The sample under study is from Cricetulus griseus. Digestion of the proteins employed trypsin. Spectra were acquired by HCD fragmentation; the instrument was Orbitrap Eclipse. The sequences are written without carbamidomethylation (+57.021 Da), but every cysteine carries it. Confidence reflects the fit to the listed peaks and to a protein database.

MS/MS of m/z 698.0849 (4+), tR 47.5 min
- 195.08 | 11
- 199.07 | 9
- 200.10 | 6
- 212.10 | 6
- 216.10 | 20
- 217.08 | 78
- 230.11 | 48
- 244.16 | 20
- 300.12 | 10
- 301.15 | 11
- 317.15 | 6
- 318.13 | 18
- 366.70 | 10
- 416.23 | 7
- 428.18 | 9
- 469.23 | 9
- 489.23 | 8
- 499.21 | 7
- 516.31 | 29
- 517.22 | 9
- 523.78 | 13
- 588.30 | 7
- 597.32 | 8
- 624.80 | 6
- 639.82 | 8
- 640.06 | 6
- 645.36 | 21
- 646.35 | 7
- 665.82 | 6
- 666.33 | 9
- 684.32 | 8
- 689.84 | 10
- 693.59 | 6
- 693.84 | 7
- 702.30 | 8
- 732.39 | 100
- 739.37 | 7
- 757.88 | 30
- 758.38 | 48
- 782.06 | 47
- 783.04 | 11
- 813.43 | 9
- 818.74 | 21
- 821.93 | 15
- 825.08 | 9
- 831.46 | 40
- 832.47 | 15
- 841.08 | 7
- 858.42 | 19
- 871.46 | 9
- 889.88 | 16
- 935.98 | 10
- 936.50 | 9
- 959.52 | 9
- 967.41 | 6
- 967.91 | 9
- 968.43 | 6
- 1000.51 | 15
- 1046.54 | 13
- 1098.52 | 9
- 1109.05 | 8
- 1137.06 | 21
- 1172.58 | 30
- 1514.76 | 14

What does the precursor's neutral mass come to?
2788.310 Da, the result of (m/z minus 1.00728) times 4.

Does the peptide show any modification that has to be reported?
No reportable modification.

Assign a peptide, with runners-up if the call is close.
#1 SETQAGSEEEVKPELESQVSEGSKPK | 99%

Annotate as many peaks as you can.
- y_2, 244.16
- y_5, 516.31
- y_6, 645.36
- y_7, 732.39
- y_7^2+, 366.70
- y_8, 831.46
- y_8^2+, 416.23
- y_9, 959.52
- y_10, 1046.54
- y_10^2+, 523.78
- y_11^2+, 588.30
- y_14, 1514.76
- y_14^2+, 757.88
- y_15^2+, 821.93
- y_16^2+, 871.46
- y_17^2+, 935.98
- y_18^2+, 1000.51
- y_20^3+, 739.37
- y_21^2+, 1137.06
- y_21^3+, 758.38
- y_22^2+, 1172.58
- y_22^3+, 782.06
- y_24^3+, 858.42
- b_2, 217.08
- b_3, 318.13
- b_5, 517.22
- y_15-NH3^2+, 813.43
- b_2-H2O, 199.07
- b_3-H2O, 300.12
- b_4-H2O, 428.18
- b_5-H2O, 499.21
- a_5, 489.23
- precursor-H2O^4+, 693.59
- precursor-NH3^4+, 693.84
- internal-QA, 200.10
- internal-TQ-H2O, 212.10
- internal-SQ, 216.10
- internal-TQ, 230.11
- internal-TQA, 301.15
- internal-PELE, 469.23

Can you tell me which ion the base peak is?
Assignment for m/z 732.39: y_7, i.e. the last 7 residues (SEGSKPK), charge 1+.

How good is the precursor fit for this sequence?
m/z (calc) = 698.0885; error = -5.2 ppm.

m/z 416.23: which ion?
m/z 416.23 is identified as y_8^2+, representing the last 8 residues (VSEGSKPK), charge 2+.